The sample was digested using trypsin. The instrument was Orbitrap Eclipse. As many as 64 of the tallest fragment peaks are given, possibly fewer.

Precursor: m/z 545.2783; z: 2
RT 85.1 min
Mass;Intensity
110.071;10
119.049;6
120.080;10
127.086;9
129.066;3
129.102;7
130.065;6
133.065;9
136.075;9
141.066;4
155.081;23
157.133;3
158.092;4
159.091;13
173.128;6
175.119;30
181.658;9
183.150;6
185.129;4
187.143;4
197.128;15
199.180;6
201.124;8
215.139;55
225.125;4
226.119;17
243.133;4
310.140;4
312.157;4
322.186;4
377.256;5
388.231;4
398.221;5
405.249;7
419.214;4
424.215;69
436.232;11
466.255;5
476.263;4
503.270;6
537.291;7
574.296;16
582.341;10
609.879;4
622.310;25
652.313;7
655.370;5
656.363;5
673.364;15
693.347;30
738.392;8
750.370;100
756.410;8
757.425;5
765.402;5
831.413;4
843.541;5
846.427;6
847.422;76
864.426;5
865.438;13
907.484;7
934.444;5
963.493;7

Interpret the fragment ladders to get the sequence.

The precursor, m/z 545.2783 with charge state 2+, has neutral mass 1088.542 Da.

y ions read from the C-terminal end; the starting point is water plus a proton (19.018):
y1 175.119: +156.101 = R
y2 322.186: +147.067 = F
y3 436.232: +114.046 = N
y4 622.310: +186.078 = W
y5 693.347: +71.037 = A
y6 750.370: +57.023 = G
y7 847.422: +97.052 = P
Mass difference, last y ion to MH+: 242.13 = possibly E + L/I, or K + N

These singly charged ions give only part of the sequence: [242.13 Da]PGAWNFR.

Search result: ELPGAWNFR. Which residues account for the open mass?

242.13: EL, 242.127 by calculation
Its calculated mass is 1088.540 Da, and the precursor gives 1088.542.

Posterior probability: 0.99
Fragment annotation: imm. F (120.08), internal PG-28 (127.09), internal GA (129.07), internal PG (155.08), y1-17 (158.09), imm. W (159.09), y1 (175.12), a2 (215.14), b2-18 (225.13), internal PGA (226.12), b2 (243.13), y2 (322.19), y7^2+ (424.22), y3 (436.23), y4 (622.31), y5 (693.35), y6 (750.37), y7 (847.42)